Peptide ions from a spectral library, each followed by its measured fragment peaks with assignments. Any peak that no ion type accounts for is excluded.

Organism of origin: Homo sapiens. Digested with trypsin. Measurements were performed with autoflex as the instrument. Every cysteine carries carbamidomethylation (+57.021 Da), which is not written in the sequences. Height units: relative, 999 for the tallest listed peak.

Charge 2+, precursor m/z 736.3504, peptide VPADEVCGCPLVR
383.190	132	b4
484.323	211	y4
512.235	609	b5
686.817	999	y12++
701.374	220	y6
727.343	134	parent-H2O++
861.403	503	y7
1089.511	144	y9
Probability correct: 0.99